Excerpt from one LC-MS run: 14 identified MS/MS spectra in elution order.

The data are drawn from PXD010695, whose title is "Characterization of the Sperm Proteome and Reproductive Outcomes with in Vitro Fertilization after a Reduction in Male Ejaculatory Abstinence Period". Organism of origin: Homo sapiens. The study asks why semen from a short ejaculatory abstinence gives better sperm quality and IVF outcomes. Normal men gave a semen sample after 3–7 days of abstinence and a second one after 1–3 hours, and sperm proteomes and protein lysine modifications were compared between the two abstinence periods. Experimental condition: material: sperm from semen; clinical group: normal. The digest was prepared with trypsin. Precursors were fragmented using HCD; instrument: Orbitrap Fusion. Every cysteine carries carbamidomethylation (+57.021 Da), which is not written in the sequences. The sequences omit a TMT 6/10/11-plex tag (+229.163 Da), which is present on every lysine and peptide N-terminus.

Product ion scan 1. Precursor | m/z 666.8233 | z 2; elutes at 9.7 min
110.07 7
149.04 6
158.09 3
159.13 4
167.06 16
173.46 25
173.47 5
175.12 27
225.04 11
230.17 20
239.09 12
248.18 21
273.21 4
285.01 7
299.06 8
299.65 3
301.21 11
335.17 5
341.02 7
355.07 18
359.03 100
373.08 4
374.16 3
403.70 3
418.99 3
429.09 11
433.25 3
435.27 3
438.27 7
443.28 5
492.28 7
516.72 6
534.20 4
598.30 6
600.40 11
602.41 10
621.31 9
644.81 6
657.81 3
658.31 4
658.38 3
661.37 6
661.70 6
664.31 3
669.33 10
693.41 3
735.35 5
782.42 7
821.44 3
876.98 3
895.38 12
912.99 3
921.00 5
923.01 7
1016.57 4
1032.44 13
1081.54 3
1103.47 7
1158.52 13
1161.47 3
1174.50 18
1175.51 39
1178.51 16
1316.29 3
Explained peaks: y1 +R at 175.12 | y5 at 664.31 | y6 +A at 735.35 | y7 +C at 895.38 | y8 +H at 1032.44 | y8 2+ at 516.72 | b1 +A at 301.21 | b2 +H at 438.27 | b3 +C at 598.30 | b4 +A at 669.33 | b4 2+ at 335.17 | b5 +I at 782.42 | b8 +CTD at 1158.52 | y1-NH3 at 158.09 | y3-NH3 at 374.16 | y4-NH3 at 534.20 | a1 at 273.21 | prec-H2O 2+ at 657.81 | prec-NH3 2+ at 658.31 | immonium H at 110.07 | cleaved tag at 230.17
Rank 1: AHCAICTDR
ID confidence: 99%
Theoretical neutral mass: 1331.6277 Da | Share of listed intensity explained: 28% | Cleavages seen: 6 of 8 | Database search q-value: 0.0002

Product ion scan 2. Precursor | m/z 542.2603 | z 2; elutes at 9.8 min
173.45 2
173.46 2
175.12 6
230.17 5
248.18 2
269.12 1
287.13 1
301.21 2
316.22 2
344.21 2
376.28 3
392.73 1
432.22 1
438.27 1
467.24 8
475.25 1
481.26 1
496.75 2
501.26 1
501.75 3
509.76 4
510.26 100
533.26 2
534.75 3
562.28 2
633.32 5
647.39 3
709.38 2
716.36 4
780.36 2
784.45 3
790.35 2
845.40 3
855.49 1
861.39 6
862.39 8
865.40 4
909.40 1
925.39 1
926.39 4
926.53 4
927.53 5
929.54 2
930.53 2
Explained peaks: y1 +R at 175.12 | b1 +N at 344.21 | b2 +M at 475.25 | b3 +S at 562.28 | b4 +A at 633.32 | b5 +M[+15.9949] at 780.36 | b6 +E at 909.40 | y2-NH3 at 287.13 | b5-CH4SO at 716.36 | b6-CH4SO at 845.40 | a1 at 316.22 | prec-CH4SO 2+ at 510.26 | prec-H2O 2+ at 533.26 | cleaved tag at 230.17
Rank 1: NMSAM[+15.9949]ER
ID confidence: 90%
Theoretical neutral mass: 1082.5052 Da | Share of listed intensity explained: 62% | Cleavages seen: 6 of 6 | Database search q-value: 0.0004

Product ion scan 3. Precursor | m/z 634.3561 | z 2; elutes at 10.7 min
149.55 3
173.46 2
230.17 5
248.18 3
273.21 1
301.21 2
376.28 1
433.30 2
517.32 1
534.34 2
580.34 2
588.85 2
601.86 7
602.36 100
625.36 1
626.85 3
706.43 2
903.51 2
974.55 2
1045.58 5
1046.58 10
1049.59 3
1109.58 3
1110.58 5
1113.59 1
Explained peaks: y1 +K at 376.28 | y2 +G at 433.30 | y3 +T at 534.34 | y5 +AT at 706.43 | b1 +A at 301.21 | y3-NH3 at 517.32 | y8-CH4SO at 903.51 | a1 at 273.21 | prec-CH4SO 2+ at 602.36 | prec-H2O 2+ at 625.36 | cleaved tag at 230.17
Rank 1: AGGM[+15.9949]ATTGK
ID confidence: 90%
Theoretical neutral mass: 1266.7008 Da | Share of listed intensity explained: 71% | Cleavages seen: 5 of 8 | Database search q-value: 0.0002

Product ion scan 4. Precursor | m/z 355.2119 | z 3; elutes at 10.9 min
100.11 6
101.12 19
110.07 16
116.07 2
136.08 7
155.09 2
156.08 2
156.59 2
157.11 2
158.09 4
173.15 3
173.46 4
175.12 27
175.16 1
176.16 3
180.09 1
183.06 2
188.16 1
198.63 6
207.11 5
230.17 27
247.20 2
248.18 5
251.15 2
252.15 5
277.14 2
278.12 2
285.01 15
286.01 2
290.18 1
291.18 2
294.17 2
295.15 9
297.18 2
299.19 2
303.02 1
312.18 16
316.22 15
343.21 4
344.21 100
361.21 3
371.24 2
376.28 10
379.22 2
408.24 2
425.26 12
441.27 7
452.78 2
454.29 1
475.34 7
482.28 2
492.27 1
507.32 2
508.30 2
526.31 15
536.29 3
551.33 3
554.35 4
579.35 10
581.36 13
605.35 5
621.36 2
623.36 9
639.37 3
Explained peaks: y1 +R at 175.12 | y2 +H at 312.18 | y2 2+ at 156.59 | y3 +I at 425.26 | y4 +T at 526.31 | y5 +P at 623.36 | b1 +N at 344.21 | b2 +P at 441.27 | b4 +PT at 639.37 | y1-H2O at 157.11 | y1-NH3 at 158.09 | y2-H2O at 294.17 | y2-NH3 at 295.15 | y3-NH3 at 408.24 | y4-H2O at 508.30 | y5-H2O at 605.35 | b4-H2O at 621.36 | a1 at 316.22 | internal-IH at 251.15 | immonium H at 110.07 | cleaved tag at 230.17
Rank 1: NPPTIHR
ID confidence: 99%
Theoretical neutral mass: 1062.6137 Da | Share of listed intensity explained: 61% | Cleavages seen: 6 of 6 | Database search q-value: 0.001

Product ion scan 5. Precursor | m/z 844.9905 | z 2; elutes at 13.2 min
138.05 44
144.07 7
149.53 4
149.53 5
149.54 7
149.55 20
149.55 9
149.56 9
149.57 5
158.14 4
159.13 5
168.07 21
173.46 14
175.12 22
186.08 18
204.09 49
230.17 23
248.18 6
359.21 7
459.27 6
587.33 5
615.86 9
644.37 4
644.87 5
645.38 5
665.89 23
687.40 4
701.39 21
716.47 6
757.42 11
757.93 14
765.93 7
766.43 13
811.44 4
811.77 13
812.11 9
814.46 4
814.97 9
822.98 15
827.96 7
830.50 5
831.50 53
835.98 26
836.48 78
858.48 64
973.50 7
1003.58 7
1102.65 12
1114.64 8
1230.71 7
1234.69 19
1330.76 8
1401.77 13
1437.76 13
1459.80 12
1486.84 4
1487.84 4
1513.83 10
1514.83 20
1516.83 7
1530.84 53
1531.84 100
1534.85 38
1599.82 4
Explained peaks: y1 +R at 175.12 | y4 +GNI at 459.27 | y5 +Q at 587.33 | y7 +AV at 757.42 | y8 +T at 858.48 | y9 +D at 973.50 | y10 +K at 1330.76 | y10 2+ at 665.89 | b1 +E at 359.21 | b2 +K at 716.47 | b3 +D at 831.50 | b5 +TA at 1003.58 | b6 +V at 1102.65 | b7 +Q at 1230.71 | b7 2+ at 615.86 | b8 2+ +G at 644.37 | b9 +N at 1401.77 | b9 2+ at 701.39 | b10 2+ +I at 757.93 | b3-NH3 at 814.46 | prec-H2O 2+ at 835.98 | prec-NH3 2+ at 836.48 | internal-KDTA at 645.38 | cleaved tag at 230.17 | b8 2+ M+1 at 644.87
Rank 1: EKDTAVQGNIR
ID confidence: 99%
Theoretical neutral mass: 1687.9623 Da | Share of listed intensity explained: 42% | Cleavages seen: 10 of 10 | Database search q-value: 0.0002

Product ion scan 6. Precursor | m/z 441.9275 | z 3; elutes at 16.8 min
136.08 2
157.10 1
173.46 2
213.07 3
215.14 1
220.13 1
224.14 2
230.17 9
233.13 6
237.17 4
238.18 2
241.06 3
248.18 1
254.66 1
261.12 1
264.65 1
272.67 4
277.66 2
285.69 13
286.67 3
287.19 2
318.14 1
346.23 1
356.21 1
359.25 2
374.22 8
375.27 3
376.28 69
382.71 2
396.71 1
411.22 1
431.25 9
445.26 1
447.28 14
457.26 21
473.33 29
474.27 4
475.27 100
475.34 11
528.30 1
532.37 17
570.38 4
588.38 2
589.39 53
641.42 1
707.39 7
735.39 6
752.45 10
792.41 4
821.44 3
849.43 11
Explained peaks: y1 +K at 376.28 | y2 2+ +V at 238.18 | y3 +G at 532.37 | y4 +G at 589.39 | y5 +Y at 752.45 | b1 +G at 287.19 | b2 +S at 374.22 | b3 +T at 475.27 | b5 +PY at 735.39 | b6 +G at 792.41 | b7 +G at 849.43 | y1-NH3 at 359.25 | b2-H2O at 356.21 | b3-H2O at 457.26 | a2 at 346.23 | a3 at 447.28 | a5 at 707.39 | a7 at 821.44 | internal-GV at 157.10 | internal-PY-CO at 233.13 | internal-PY at 261.12 | internal-PYG at 318.14 | immonium Y at 136.08 | cleaved tag at 230.17
Rank 1: GSTPYGGVK
ID confidence: 99%
Theoretical neutral mass: 1322.7600 Da | Share of listed intensity explained: 76% | Cleavages seen: 8 of 8 | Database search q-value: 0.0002

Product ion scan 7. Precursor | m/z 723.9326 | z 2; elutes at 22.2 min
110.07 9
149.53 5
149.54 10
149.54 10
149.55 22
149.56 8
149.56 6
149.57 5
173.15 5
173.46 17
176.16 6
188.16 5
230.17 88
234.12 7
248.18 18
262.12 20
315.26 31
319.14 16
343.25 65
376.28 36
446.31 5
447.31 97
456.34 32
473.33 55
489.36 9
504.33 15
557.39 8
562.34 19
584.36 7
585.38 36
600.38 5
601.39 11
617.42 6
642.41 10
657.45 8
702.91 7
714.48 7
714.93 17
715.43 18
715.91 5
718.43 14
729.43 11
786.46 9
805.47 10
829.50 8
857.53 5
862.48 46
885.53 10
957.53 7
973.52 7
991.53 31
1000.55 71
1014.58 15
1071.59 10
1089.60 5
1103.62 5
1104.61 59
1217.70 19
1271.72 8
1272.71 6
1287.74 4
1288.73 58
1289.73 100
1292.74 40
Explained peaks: y1 +K at 376.28 | y2 +A at 447.31 | y3 +D at 562.34 | y5 +GV at 718.43 | y6 +S at 805.47 | y7 +G at 862.48 | y8 +E at 991.53 | y9 +L at 1104.61 | b1 +I at 343.25 | b2 +L at 456.34 | b3 +E at 585.38 | b4 +G at 642.41 | b5 +S at 729.43 | b6 +G at 786.46 | b7 +V at 885.53 | b8 +D at 1000.55 | b9 +A at 1071.59 | y8-H2O at 973.52 | a1 at 315.26 | a3 at 557.39 | a7 at 857.53 | prec-H2O 2+ at 714.93 | cleaved tag at 230.17 | prec-H2O 2+ M+1 at 715.43
Rank 1: ILEGSGVDAK
ID confidence: 99%
Theoretical neutral mass: 1445.8495 Da | Share of listed intensity explained: 56% | Cleavages seen: 9 of 9 | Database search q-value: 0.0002

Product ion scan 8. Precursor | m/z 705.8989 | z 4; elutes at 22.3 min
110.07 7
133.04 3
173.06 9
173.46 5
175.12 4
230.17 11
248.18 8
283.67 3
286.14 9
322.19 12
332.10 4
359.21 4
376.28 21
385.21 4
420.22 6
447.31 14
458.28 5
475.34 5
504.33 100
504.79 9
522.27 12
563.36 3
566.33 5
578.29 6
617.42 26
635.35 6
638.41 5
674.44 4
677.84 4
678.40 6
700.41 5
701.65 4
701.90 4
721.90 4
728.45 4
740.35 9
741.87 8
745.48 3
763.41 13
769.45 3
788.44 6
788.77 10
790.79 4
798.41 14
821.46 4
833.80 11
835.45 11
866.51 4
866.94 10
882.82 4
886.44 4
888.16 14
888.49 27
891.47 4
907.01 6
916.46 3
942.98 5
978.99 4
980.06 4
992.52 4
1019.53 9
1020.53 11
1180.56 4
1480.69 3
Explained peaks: y1 +R at 175.12 | y2 +F at 322.19 | y6 2+ at 504.79 | y18 3+ at 788.44 | y19 3+ +V at 821.46 | b1 +E at 359.21 | b2 +V at 458.28 | b7 2+ at 563.36 | b9 2+ +TE at 678.40 | b14 2+ at 907.01 | b17 3+ +KAE at 790.79 | b18 3+ +E at 833.80 | b19 3+ +F at 882.82 | b11-H2O 2+ at 769.45 | prec-NH3 4+ at 701.65 | cleaved tag at 230.17 | prec-NH3 4+ M+1 at 701.90 | y18 3+ M+1 at 788.77
Rank 1: EVPKGGVTEISAADKAEEFR
ID confidence: 90%
Theoretical neutral mass: 2819.5638 Da | Share of listed intensity explained: 20% | Cleavages seen: 8 of 19 | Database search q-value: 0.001

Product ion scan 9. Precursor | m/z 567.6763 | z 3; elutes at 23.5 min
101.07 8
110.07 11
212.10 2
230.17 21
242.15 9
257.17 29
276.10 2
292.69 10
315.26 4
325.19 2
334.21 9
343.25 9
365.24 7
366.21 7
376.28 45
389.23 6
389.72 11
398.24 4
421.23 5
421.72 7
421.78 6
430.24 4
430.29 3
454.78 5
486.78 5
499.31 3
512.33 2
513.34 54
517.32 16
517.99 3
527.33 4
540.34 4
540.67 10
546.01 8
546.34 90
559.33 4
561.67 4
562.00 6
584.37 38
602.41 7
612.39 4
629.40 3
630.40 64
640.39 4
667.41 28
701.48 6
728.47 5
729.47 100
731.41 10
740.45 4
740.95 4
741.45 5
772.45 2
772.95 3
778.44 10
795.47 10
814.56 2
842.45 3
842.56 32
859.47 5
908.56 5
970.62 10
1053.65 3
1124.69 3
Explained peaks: y1 +K at 376.28 | y2 +H at 513.34 | y2 2+ at 257.17 | y3 +A at 584.37 | y3 2+ at 292.69 | y4 +M[+15.9949] at 731.41 | y4 2+ at 366.21 | y5 +Q at 859.47 | y5 2+ at 430.24 | y6 2+ +I at 486.78 | b1 +L at 343.25 | b2 +S at 430.29 | b3 +S at 517.32 | b4 +L at 630.40 | b5 +V at 729.47 | b6 +I at 842.56 | b7 +Q at 970.62 | y4-CH4SO at 667.41 | y4-CH4SO 2+ at 334.21 | y5-CH4SO at 795.47 | y5-NH3 at 842.45 | y5-CH4SO 2+ at 398.24 | y5-NH3 2+ at 421.72 | y6-CH4SO at 908.56 | y6-CH4SO 2+ at 454.78 | b3-H2O at 499.31 | b4-H2O at 612.39 | b8-CH4SO at 1053.65 | b9-CH4SO at 1124.69 | a1 at 315.26 | a4 at 602.41 | a5 at 701.48 | a6 at 814.56 | prec-CH4SO 3+ at 546.34 | prec-H2O 3+ at 561.67 | prec-NH3 3+ at 562.00 | internal-IQ at 242.15 | internal-QM[+15.9949] at 276.10 | immonium Q at 101.07 | immonium H at 110.07 | cleaved tag at 230.17
Rank 1: LSSLVIQM[+15.9949]AHK
ID confidence: 99%
Theoretical neutral mass: 1700.0061 Da | Share of listed intensity explained: 86% | Cleavages seen: 10 of 10 | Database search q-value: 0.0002

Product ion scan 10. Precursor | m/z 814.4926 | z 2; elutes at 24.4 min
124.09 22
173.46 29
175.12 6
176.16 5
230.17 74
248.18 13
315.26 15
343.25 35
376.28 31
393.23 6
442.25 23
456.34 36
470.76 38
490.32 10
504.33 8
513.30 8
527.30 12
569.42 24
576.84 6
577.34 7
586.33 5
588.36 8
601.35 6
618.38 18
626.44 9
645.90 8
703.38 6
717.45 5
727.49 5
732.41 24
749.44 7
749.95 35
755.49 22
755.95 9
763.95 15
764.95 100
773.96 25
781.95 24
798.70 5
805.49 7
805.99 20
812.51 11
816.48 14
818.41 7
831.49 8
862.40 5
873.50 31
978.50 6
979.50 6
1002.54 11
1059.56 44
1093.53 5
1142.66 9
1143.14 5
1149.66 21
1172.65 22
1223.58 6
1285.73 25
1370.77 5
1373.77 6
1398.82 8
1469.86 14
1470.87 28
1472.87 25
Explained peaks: y1 +K at 376.28 | y2 +Q at 504.33 | y3 +N at 618.38 | y5 +PT at 816.48 | y6 +G at 873.50 | y7 +E at 1002.54 | y8 +G at 1059.56 | y9 +L at 1172.65 | y10 +L at 1285.73 | b1 +I at 343.25 | b2 +L at 456.34 | b3 +L at 569.42 | b4 +G at 626.44 | b5 +E at 755.49 | b6 +G at 812.51 | y3-NH3 at 601.35 | a1 at 315.26 | a5 at 727.49 | prec-H2O 2+ at 805.49 | prec-NH3 2+ at 805.99 | cleaved tag at 230.17
Rank 1: ILLGEGPTNQK
ID confidence: 99%
Theoretical neutral mass: 1626.9711 Da | Share of listed intensity explained: 43% | Cleavages seen: 9 of 10 | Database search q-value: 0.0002

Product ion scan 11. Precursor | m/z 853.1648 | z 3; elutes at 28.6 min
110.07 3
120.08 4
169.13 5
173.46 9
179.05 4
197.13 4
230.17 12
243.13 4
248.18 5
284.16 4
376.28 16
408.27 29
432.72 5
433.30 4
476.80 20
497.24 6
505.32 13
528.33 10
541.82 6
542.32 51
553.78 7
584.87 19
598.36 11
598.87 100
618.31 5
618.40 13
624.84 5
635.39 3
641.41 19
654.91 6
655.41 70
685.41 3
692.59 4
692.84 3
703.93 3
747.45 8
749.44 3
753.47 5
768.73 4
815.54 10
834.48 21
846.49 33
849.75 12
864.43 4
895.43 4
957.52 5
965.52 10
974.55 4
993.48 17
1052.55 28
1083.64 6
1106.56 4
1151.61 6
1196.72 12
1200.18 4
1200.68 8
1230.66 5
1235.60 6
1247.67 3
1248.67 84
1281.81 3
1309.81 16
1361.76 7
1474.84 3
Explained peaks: y1 +K at 376.28 | y2 +E at 505.32 | y3 +L at 618.40 | y4 +E at 747.45 | y5 +S at 834.48 | y6 +M at 965.52 | y7 +S at 1052.55 | y8 +V at 1151.61 | y9 +P at 1248.67 | y9 2+ at 624.84 | y10 +I at 1361.76 | y11 +L at 1474.84 | b3 +LKD at 815.54 | b3 2+ at 408.27 | b4 2+ +H at 476.80 | b5 +M at 1083.64 | b5 2+ at 542.32 | b6 +L at 1196.72 | b6 2+ at 598.87 | b7 +I at 1309.81 | b7 2+ at 655.41 | b8 2+ +P at 703.93 | b9 2+ +V at 753.47 | y9-H2O at 1230.66 | a7 at 1281.81 | internal-PV-CO at 169.13 | internal-PV at 197.13 | internal-EL at 243.13 | internal-PVS at 284.16 | immonium H at 110.07 | cleaved tag at 230.17
Rank 1: LKDHMLIPVSMSELEK
ID confidence: 99%
Theoretical neutral mass: 2556.4628 Da | Share of listed intensity explained: 70% | Cleavages seen: 13 of 15 | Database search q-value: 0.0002

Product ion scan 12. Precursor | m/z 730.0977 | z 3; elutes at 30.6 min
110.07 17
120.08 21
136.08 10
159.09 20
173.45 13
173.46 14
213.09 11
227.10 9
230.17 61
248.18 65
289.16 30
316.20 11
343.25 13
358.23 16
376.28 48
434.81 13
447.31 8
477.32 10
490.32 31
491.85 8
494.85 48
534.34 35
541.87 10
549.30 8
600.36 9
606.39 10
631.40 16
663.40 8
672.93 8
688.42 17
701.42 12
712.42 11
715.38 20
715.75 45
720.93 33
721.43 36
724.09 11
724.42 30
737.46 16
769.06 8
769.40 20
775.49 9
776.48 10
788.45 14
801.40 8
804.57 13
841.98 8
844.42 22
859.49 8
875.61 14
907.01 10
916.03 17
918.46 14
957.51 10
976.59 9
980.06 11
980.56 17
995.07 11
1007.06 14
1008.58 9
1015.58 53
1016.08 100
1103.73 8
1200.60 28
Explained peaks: y1 +K at 376.28 | y3 +AK at 804.57 | y4 +A at 875.61 | y5 2+ +L at 494.85 | y6 +D at 1103.73 | y8 2+ +LQ at 672.93 | y9 2+ +E at 737.46 | y11 2+ +ED at 859.49 | y12 2+ +L at 916.03 | b1 +Q at 358.23 | b3 +LE at 600.36 | b4 +D at 715.38 | b5 +E at 844.42 | b6 +L at 957.51 | b8 +QD at 1200.60 | b12 2+ at 907.01 | prec-H2O 3+ at 724.09 | prec-NH3 3+ at 724.42 | cleaved tag at 230.17
Rank 1: QLEDELQDLAAKK
ID confidence: 99%
Theoretical neutral mass: 2187.2719 Da | Share of listed intensity explained: 32% | Cleavages seen: 11 of 12 | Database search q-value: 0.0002

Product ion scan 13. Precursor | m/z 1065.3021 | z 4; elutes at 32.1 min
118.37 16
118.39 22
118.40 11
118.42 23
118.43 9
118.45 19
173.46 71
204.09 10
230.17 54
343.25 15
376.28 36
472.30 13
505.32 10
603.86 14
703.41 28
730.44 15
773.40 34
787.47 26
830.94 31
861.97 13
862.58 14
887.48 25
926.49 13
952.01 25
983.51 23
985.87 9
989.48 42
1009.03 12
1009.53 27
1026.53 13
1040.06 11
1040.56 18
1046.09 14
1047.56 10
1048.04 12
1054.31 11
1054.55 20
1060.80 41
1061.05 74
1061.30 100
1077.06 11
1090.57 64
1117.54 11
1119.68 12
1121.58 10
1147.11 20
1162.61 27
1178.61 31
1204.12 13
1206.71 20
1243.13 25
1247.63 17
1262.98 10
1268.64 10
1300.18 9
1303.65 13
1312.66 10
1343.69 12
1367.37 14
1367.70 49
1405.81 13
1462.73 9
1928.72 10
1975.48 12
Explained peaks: y1 +K at 376.28 | y2 +E at 505.32 | y3 +K at 862.58 | y5 +EQ at 1119.68 | y6 +S at 1206.71 | y6 2+ at 603.86 | y8 +AQ at 1405.81 | y8 2+ at 703.41 | y11 2+ +STE at 861.97 | y12 2+ +E at 926.49 | y13 2+ +N at 983.51 | y14 2+ +I at 1040.06 | y15 2+ +Y at 1121.58 | y16 2+ +N at 1178.61 | y17 2+ +E at 1243.13 | y19 3+ +KI at 985.87 | y23 3+ at 1162.61 | y25 3+ +WD at 1262.98 | b1 +I at 343.25 | b2 +E at 472.30 | b4 +WD at 773.40 | b6 +TD at 989.48 | b7 +Q at 1117.54 | b9 2+ +WK at 830.94 | b10 2+ +I at 887.48 | b11 2+ +E at 952.01 | b12 2+ +N at 1009.03 | b13 2+ +Y at 1090.57 | b14 2+ +I at 1147.11 | b15 2+ +N at 1204.12 | b16 2+ +E at 1268.64 | b20 2+ at 1462.73 | b17-NH3 2+ at 1303.65 | prec-H2O 4+ at 1060.80 | prec-NH3 4+ at 1061.05 | cleaved tag at 230.17 | b12 2+ M+1 at 1009.53 | y14 2+ M+1 at 1040.56 | prec-NH3 4+ M+1 at 1061.30
Rank 1: IEWDTDQWKIENYINESTEAQSEQKEK
ID confidence: 99%
Theoretical neutral mass: 4257.1889 Da | Share of listed intensity explained: 68% | Cleavages seen: 21 of 26 | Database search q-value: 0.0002

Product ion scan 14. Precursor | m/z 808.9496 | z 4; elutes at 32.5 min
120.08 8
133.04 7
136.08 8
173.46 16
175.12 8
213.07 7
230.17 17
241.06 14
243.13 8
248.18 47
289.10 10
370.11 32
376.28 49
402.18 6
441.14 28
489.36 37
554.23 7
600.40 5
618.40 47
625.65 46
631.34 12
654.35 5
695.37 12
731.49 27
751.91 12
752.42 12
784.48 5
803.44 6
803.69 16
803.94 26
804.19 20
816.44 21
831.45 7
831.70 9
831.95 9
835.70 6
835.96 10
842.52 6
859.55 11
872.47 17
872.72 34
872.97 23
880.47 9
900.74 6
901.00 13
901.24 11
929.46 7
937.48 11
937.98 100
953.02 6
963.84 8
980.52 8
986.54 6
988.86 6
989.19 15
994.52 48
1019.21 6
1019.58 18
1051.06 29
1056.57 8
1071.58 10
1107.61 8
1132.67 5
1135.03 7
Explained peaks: y1 +K at 376.28 | y2 +L at 489.36 | y3 +E at 618.40 | y4 +L at 731.49 | y5 +Q at 859.55 | y6 +C at 1019.58 | y7 +L at 1132.67 | b6 2+ at 631.34 | b7 2+ +Q at 695.37 | b8 2+ +L at 751.91 | b9 2+ +E at 816.44 | b10 2+ +Q at 880.47 | b11 2+ +D at 937.98 | b11 3+ at 625.65 | b12 2+ +L at 994.52 | b13 2+ +L at 1051.06 | b14 2+ +L at 1107.61 | b17 3+ +CQL at 872.47 | y3-H2O at 600.40 | y5-NH3 at 842.52 | b11-NH3 2+ at 929.46 | internal-LE at 243.13 | internal-CQ at 289.10 | internal-LCQ at 402.18 | immonium C(cam) at 133.04 | immonium Y at 136.08 | cleaved tag at 230.17 | b8 2+ M+1 at 752.42
Rank 1: QKHMYDQLEQDLLLCQLELK
ID confidence: 99%
Theoretical neutral mass: 3231.7604 Da | Share of listed intensity explained: 56% | Cleavages seen: 14 of 19 | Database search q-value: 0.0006